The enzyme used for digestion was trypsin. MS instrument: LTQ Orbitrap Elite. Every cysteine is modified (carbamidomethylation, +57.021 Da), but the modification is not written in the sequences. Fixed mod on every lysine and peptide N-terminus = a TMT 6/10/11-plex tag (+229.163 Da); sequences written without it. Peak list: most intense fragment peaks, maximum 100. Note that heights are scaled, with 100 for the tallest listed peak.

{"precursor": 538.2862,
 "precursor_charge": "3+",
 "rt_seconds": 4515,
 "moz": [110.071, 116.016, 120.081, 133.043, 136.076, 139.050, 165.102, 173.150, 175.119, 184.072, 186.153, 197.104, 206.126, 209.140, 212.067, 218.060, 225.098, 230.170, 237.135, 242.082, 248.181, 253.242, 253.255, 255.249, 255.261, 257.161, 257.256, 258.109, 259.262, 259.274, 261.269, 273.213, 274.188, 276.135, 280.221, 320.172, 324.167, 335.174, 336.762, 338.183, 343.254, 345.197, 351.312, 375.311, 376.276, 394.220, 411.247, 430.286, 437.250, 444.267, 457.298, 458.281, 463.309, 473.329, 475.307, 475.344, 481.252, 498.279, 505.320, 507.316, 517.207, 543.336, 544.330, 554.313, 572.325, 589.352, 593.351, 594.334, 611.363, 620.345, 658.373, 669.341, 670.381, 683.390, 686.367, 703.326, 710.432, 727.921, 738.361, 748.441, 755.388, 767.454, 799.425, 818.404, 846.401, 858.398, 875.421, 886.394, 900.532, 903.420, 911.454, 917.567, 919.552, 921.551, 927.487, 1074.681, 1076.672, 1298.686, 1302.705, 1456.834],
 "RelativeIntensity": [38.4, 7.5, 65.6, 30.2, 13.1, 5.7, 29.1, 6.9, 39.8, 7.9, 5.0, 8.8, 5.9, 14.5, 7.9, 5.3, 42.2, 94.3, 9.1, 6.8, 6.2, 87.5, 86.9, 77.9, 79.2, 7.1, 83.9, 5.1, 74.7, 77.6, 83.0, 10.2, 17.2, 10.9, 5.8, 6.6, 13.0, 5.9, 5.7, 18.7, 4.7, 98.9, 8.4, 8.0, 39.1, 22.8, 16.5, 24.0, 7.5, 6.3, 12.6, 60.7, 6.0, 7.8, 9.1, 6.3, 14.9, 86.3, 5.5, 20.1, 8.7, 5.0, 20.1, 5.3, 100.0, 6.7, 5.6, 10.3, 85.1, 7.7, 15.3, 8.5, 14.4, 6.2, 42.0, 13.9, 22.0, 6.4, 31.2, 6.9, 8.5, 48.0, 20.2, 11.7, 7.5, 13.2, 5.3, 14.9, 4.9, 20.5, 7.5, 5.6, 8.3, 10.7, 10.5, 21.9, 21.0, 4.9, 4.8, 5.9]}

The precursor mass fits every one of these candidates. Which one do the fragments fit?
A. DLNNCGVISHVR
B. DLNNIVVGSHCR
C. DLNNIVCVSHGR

It is A, DLNNCGVISHVR. Match counts for b and y ions: 15 for A, 6 for B and 6 for C.

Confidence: 0.99
Annotated peaks:
  175.119 y(1) +R
  274.188 y(2) +V
  411.247 y(3) +H
  206.126 y(3)^2+
  498.279 y(4) +S
  611.363 y(5) +I
  710.432 y(6) +V
  767.454 y(7) +G
  927.487 y(8) +C
  345.197 b(1) +D
  458.281 b(2) +L
  572.325 b(3) +N
  686.367 b(4) +N
  846.401 b(5) +C
  903.420 b(6) +G
  257.161 y(2)-17
  394.220 y(3)-17
  481.252 y(4)-17
  593.351 y(5)-18
  594.334 y(5)-17
  554.313 b(3)-18
  669.341 b(4)-17
  886.394 b(6)-17
  430.286 a(2)
  544.330 a(3)
  658.373 a(4)
  818.404 a(5)
  875.421 a(6)
  320.172 internal-ISH-18
  324.167 internal-SHV
  338.183 internal-ISH
  437.250 internal-VISH
  110.071 imm(H)
  133.043 imm(C(cam))
  230.170 tag ion